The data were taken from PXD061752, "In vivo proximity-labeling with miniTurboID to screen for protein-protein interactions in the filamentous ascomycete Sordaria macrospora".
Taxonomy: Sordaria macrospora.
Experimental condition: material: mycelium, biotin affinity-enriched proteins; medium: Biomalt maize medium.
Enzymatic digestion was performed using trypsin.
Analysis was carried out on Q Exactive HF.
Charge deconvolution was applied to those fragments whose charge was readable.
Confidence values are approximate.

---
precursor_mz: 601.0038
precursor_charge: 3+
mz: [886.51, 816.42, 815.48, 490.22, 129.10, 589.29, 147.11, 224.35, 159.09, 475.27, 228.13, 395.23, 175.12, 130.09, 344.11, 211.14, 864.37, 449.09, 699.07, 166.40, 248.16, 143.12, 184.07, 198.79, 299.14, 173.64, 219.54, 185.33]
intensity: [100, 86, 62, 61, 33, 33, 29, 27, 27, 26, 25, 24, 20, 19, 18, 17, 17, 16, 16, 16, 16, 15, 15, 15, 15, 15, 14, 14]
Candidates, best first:
  [Gln->pyro-Glu]-QIIHLINAVGAVVNNDK - 90%
Molecular formula: C80H133N23O24 | Monoisotopic mass: 1799.9894 Da | Mass error: +0.1 ppm | Matched intensity: 60% | From protein: Alpha-1,4 glucan phosphorylase (SMACR_09126, A0A8S8ZGG3) | Location: 673-689 | Organism: Sordaria macrospora | Neutral mass: 1799.990 Da | Order not fixed by the main ion series: Q1-H4, L5-N7, G10-V12, N14-D16
Assigned peaks: b8 = 886.51, y8 = 816.42, b7 = 815.48, y4 = 490.22, y1-H2O = 129.10, y5 = 589.29, y1 = 147.11, b4 = 475.27, internal IN = 228.13, y1-NH3 = 130.09